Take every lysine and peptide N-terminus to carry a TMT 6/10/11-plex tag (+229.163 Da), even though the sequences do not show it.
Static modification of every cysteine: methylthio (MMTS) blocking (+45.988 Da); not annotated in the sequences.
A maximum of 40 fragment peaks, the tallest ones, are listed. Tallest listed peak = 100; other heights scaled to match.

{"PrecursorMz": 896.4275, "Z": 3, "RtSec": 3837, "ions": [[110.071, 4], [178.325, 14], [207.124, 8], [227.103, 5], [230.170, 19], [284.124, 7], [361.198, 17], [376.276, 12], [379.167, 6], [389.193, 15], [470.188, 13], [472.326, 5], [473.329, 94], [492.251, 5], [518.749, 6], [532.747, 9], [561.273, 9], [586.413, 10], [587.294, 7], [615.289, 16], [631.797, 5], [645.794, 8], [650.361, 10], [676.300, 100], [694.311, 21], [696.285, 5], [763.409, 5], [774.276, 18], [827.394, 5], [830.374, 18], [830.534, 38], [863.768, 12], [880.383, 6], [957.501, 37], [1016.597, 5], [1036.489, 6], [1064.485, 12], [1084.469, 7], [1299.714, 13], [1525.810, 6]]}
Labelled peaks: 376.276 y1 +K; 473.329 y2 +P; 586.413 y3 +I; 830.534 y5 +PF; 1016.597 y7 +GE; 1299.714 y10 +PGE; 650.361 y10^2; 1525.810 y12 +PE; 763.409 y12^2; 957.501 y16^2; 379.167 b1 +C; 492.251 b2 +L; 774.276 b4 +S[Phospho]D; 561.273 b3-H3PO4; 676.300 b4-H3PO4; 830.374 b6-H3PO4; 1064.485 b8-H3PO4; 532.747 b8-H3PO4^2; 645.794 b10-H3PO4^2; 880.383 b15-H3PO4^2; 863.768 parent-H3PO4^3; 227.103 internal PE; 284.124 internal EPG; 389.193 internal PGPH; 470.188 internal PGEGE; 615.289 internal PGPHPE; 110.071 immonium H; 230.170 tag ion
Suggested sequence: CLS[Phospho]DPGPHPEPGEGEPFIPK
Confidence: 99%
PTMs: phosphorylation on S3
Formula: C111[13C]8H182N25[15N]2O37PS2
Calculated mass: 2686.2578 Da
Precursor error: +1.1 ppm
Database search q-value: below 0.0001
Precursor neutral mass: 2686.261 Da
Order not fixed by the main ion series: S3-D4, P5-H8, P9-E10, P11-E13, G14-E15, P16-F17

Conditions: The sample is from Mus musculus. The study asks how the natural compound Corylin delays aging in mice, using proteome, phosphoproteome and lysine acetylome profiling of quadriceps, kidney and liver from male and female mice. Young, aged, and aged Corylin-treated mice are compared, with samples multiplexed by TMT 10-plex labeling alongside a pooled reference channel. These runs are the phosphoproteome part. Experimental condition: strain: C57BL/6J; material: quadriceps muscle; extract: TiO2 phosphopeptide enrichment (acetyl-lysine flow-through); sex: male; mixed groups: young, aged, aged + Corylin, pooled reference. The peptides result from digestion with trypsin. Instrument: Orbitrap Fusion Lumos.